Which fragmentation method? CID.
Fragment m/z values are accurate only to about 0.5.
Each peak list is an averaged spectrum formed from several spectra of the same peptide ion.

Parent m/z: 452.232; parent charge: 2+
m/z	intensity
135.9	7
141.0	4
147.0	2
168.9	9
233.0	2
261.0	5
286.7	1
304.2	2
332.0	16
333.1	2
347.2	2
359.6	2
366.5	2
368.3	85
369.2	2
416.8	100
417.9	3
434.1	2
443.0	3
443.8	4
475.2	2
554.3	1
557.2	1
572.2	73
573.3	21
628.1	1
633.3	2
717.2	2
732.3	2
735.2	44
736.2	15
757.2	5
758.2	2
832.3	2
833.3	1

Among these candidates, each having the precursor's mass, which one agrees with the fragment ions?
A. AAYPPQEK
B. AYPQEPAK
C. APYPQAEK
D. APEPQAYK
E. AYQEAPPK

Option C. Matched ions (b and y): 5 for A, 8 for B, 14 for C, 7 for D and 4 for E.

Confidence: secure
Assignments: y1 at 147.0, y3 at 347.2, y4 at 475.2, y5 at 572.2, y6 at 735.2, y6^2 at 368.3, y7 at 832.3, y7^2 at 416.8, b2 at 168.9, b3 at 332.0, b5 at 557.2, b7 at 757.2, y6-H2O at 717.2, a2 at 141.0, immonium Y at 135.9, y5+i at 573.3, y6+i at 736.2, b7+i at 758.2, y7+i at 833.3